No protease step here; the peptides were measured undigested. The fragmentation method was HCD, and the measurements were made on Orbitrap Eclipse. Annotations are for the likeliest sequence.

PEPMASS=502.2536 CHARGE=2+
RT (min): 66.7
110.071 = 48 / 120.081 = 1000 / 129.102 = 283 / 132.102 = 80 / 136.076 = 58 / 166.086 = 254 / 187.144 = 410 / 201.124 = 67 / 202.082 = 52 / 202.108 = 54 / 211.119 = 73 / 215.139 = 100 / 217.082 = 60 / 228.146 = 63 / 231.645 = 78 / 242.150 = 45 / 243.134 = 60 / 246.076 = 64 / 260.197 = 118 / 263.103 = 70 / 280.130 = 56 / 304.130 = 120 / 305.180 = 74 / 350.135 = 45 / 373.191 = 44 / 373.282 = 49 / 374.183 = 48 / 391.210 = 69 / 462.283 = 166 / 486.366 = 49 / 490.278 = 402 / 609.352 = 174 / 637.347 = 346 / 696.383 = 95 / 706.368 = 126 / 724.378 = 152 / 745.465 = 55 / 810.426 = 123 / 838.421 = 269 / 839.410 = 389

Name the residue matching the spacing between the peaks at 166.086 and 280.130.
A gap of 114.044 fits asparagine (N), residue mass 114.043.

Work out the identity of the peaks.
y1 = 166.086; y2 = 280.130; b2 = 228.146; b3 = 391.210; b4 = 490.278; b5 = 637.347; b6 = 724.378; b7 = 838.421; y2-NH3 = 263.103; y3-NH3 = 350.135; b2-NH3 = 211.119; b3-NH3 = 374.183; b6-H2O = 706.368; a4 = 462.283; a5 = 609.352; a6 = 696.383; a7 = 810.426; internal-SN = 202.082; immonium F = 120.081; immonium Y = 136.076

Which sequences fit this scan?
ARYVFSNF
Chance of being right: 99%

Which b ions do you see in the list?
b2, b3, b4, b5, b6 and b7.

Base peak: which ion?
m/z 120.081 is assigned as immonium F, that is, the immonium ion of phenylalanine.

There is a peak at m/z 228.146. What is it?
Ion b2 is the peak at m/z 228.146: the first 2 residues (AR), charge 1+.

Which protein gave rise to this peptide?
Tuberin (TSC2, P49815), residues 1031 to 1038.